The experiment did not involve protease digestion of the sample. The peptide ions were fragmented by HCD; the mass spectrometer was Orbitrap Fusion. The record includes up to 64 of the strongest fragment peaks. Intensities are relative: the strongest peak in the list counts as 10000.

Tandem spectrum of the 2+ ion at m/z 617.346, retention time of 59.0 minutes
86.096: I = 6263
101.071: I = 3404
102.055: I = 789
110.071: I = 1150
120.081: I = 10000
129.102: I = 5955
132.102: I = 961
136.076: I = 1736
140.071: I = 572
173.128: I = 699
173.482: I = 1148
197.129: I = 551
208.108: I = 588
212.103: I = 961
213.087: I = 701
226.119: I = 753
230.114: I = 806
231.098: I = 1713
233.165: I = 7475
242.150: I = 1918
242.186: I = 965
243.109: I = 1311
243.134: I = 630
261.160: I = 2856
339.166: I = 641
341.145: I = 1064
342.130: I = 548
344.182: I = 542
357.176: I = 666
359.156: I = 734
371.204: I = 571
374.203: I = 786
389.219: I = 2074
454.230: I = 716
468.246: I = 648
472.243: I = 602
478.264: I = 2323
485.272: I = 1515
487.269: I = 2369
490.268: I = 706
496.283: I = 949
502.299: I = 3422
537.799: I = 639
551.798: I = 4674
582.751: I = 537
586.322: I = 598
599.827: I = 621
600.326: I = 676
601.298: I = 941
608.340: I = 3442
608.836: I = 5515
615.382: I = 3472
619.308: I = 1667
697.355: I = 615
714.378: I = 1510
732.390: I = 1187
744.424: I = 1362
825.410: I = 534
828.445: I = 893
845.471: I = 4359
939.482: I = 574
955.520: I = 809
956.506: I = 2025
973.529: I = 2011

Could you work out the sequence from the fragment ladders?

The precursor ion (m/z 617.346, charge 2+) has a neutral mass of 1232.677 Da.

Start at 19.018 (water plus a proton) and follow the y series from the C-terminus:
y1 132.102: +113.084 = L/I
y3 374.203: +242.101 = a gap that fits N + Q (order open)
y4 502.299: +128.096 = K
y5 615.382: +113.083 = L/I
y6 744.424: +129.042 = E
y7 845.471: +101.047 = T
y8 973.529: +128.058 = Q
Between the last y ion and the whole peptide (MH+): 260.16 = a gap that fits F + L/I (order open)

Series: b; read from: N-terminus; start: a proton (1.007):
b2 261.160: +260.153 = a gap that fits F + L/I (order open)
b3 389.219: +128.059 = Q
b4 490.268: +101.049 = T
b5 619.308: +129.040 = E
b6 732.390: +113.082 = L/I

Reading, N- to C-terminus: [gap 260.153]QTELK[gap 242.101]L (unresolved stretches are given as masses). Leu and Ile weigh the same, so both are written L.

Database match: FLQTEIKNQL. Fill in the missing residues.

260.153 Da is FL, whose residues add up to 260.152.
242.101 Da is NQ, whose residues add up to 242.102.
Whole peptide: calculated 1232.676 Da, measured 1232.677.

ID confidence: secure
Annotation: 86.096 (immonium L/I), 101.071 (immonium Q), 102.055 (immonium E), 120.081 (immonium F), 132.102 (y1), 212.103 (QT-18 internal), 213.087 (TE-18 internal), 230.114 (QT internal), 231.098 (TE internal), 233.165 (a2), 242.150 (y2-18), 242.186 (IK internal), 243.109 (NQ internal), 243.134 (y2-17), 261.160 (b2), 341.145 (QTE-18 internal), 344.182 (TEI internal), 357.176 (y3-17), 359.156 (QTE internal), 371.204 (b3-18), 374.203 (y3), 389.219 (b3), 472.243 (LQTE internal), 478.264 (y8-18^2+), 485.272 (y4-17), 487.269 (y8^2+), 490.268 (b4), 502.299 (y4), 551.798 (b9^2+), 601.298 (b5-18), 608.340 (parent-18^2+), 608.836 (parent-17^2+), 615.382 (y5), 619.308 (b5), 714.378 (b6-18), 732.390 (b6), 744.424 (y6), 828.445 (y7-17), 845.471 (y7), 955.520 (y8-18), 973.529 (y8)